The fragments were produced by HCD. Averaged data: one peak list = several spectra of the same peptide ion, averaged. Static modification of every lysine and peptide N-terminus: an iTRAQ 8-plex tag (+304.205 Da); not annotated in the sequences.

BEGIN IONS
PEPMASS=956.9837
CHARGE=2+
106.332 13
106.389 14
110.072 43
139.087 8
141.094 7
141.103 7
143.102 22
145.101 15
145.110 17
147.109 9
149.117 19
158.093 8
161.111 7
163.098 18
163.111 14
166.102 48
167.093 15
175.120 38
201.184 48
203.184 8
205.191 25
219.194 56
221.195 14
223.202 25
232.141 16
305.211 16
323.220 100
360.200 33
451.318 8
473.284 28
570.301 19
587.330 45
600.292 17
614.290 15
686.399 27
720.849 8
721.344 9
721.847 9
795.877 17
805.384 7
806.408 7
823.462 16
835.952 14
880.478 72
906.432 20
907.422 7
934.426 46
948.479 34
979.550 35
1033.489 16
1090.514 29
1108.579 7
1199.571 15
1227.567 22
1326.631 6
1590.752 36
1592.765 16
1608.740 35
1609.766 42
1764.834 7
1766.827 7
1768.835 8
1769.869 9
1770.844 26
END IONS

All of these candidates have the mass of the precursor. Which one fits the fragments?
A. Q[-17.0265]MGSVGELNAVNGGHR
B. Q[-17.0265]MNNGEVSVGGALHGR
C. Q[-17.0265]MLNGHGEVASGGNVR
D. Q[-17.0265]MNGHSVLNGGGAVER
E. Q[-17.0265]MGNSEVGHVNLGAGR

Option E.

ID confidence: very strong
Annotated peaks:
* 880.478 = y9
* 934.426 = b6
* 587.330 = y6
* 110.072 = imm H
* 175.120 = y1
* 979.550 = y10
* 948.479 = precursor-NH3^2
* 360.200 = y4
* 1090.514 = b8
* 473.284 = y5
* 686.399 = y7
* 1227.567 = b9
* 906.432 = a6
* 570.301 = y6-NH3
* 823.462 = y8
* 232.141 = y2
* 1033.489 = b7
* 305.211 = cleaved tag
* 1592.765 = b13-H2O
* 1199.571 = a9
* 614.290 = b9^2
* 721.847 = b11^2 2nd isotope
* 721.344 = b11^2 isotope
* 158.093 = y1-NH3
* 720.849 = b11^2
* 805.384 = b5
* 907.422 = a6 isotope
* 1108.579 = y11
* 1326.631 = b10